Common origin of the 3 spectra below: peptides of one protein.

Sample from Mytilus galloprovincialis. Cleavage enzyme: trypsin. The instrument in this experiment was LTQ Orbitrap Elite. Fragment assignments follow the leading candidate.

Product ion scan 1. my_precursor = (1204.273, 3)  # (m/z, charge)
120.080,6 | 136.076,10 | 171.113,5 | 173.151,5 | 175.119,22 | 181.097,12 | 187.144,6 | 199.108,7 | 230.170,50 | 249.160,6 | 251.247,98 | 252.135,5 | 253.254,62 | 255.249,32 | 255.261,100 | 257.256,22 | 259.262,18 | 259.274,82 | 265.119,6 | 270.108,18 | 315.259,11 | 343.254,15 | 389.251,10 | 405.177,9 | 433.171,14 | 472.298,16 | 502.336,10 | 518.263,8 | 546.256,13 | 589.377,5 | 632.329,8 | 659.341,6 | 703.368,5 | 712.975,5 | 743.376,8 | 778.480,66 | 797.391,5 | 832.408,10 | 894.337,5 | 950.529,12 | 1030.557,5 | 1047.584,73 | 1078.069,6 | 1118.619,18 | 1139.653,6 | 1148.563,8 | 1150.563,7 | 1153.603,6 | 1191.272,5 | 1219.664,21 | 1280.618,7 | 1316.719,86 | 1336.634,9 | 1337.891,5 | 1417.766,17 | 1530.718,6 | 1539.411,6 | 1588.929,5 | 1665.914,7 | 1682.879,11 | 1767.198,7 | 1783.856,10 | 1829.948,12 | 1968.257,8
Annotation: 1316.719 y12; 1047.584 y9; 778.480 y6; 230.170 whole tag; 175.119 y1; 1219.664 y11; 270.108 internal PGD; 1118.619 y10; 1417.766 y13; 472.298 b2; 343.254 b1; 433.171 internal PGDY; 546.256 internal PGDYL; 950.529 y8; 315.259 a1; 832.408 b5; 502.336 y4; 389.251 y3; 136.076 imm(Y); 632.329 b3; 659.341 internal PGDYLI; 120.080 imm(F); 1030.557 y9-NH3; 703.368 b4
Suggested sequence: (tmt)-LEC(cam)AEK(tmt)DEGYEFTYTPTAPGDYLITIR 99%

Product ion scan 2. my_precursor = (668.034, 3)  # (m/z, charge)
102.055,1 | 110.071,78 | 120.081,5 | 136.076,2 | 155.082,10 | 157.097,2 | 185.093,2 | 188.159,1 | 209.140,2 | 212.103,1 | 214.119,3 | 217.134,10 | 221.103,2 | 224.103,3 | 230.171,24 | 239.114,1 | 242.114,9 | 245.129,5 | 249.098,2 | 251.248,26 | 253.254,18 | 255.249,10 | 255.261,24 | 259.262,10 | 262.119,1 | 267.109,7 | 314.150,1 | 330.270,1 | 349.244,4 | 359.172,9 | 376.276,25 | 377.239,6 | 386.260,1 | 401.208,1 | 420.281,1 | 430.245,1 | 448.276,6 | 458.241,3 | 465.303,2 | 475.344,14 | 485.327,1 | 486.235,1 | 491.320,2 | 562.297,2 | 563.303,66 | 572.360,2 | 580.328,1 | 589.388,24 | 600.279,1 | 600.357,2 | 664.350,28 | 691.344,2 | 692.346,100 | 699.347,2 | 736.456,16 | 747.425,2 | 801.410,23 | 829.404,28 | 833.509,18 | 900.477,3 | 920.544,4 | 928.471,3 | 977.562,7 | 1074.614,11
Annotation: 692.346 b4; 110.071 imm(H); 563.303 b3; 829.404 b5; 664.350 a4; 376.276 y1; 230.171 whole tag; 589.388 y3; 801.410 a5; 833.509 y5; 736.456 y4; 475.344 y2; 1074.614 y8; 155.082 internal PG; 217.134 internal PF-CO; 242.114 internal PGS; 359.172 internal PFN; 977.562 y7; 267.109 internal EH; 448.276 b2; 377.239 b1; 120.081 imm(F); 245.129 internal PF; 349.244 a1; 920.544 y6; 224.103 internal PGS-H2O; 900.477 a6; 928.471 b6; 458.241 internal PFNV; 214.119 internal NV; 572.360 y3-NH3; 249.098 internal EH-H2O; 157.097 internal SP-CO; 185.093 internal SP; 486.235 internal PGSPF; 239.114 internal EH-CO; 420.281 a2; 262.119 internal FN; 102.055 imm(E); 600.279 internal PGSPFN
Suggested sequence: (tmt)-FADEHVPGSPFNVK(tmt) 99%

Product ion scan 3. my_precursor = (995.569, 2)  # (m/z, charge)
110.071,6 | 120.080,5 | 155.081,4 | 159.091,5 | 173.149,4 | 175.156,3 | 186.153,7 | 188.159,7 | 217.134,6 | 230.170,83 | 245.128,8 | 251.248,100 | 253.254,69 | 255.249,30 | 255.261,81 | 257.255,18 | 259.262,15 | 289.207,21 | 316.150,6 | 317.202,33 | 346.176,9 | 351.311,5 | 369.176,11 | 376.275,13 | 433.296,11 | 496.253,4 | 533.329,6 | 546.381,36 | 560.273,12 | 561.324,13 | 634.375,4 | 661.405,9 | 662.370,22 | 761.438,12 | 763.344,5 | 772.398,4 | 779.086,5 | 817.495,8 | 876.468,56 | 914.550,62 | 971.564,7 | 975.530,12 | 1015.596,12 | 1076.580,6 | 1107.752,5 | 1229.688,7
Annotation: 230.170 whole tag; 914.550 y7; 876.468 b6; 546.381 y3; 317.202 b1; 662.370 b4; 289.207 a1; 376.275 y1; 561.324 b3; 1015.596 y8; 560.273 internal PFTVD; 975.530 b7; 761.438 b5; 369.176 internal PGVD; 433.296 y2; 346.176 internal PFT; 661.405 y4; 817.495 y6; 1229.688 y10; 1076.580 b8; 316.150 internal TVD; 533.329 a3; 120.080 imm(F); 634.375 a4
Suggested sequence: (tmt)-SPFTVDVTPGVDLGK(tmt) 99%

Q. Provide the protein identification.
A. Calponin-homology (CH) domain-containing protein (MGAL_10B092334B, A0A8B6CEG0).